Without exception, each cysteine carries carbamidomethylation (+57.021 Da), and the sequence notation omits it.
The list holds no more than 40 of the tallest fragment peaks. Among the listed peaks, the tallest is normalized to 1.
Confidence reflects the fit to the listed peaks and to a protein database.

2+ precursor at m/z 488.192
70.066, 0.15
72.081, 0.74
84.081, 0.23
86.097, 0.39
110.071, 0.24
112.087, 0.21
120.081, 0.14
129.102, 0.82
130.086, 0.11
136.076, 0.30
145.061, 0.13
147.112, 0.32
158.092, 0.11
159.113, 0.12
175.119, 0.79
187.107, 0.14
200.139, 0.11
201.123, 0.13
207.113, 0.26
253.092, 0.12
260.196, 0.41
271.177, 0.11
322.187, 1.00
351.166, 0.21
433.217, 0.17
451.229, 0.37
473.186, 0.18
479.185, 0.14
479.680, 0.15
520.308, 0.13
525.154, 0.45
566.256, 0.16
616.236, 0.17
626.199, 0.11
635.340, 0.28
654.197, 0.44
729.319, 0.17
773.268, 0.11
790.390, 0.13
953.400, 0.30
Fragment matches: 175.119 y1 +R, 322.187 y2 +F, 451.229 y3 +E, 566.256 y4 +D, 145.061 b2 +SG, 525.154 b5 +NE(+21.98)D, 654.197 b6 +E, 158.092 y1-NH3, 433.217 y3-H2O, 626.199 a6, 479.185 precursor-H2O++, 479.680 precursor-NH3++, 112.087 immonium R-NH3, 120.081 immonium F
Candidates:
1. SGNEDEFR with a sodium ion in place of a proton (+21.982 Da) (unlocalised)	0.90
Measured neutral mass: 974.369 Da

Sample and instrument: Peptides were generated by digestion with trypsin.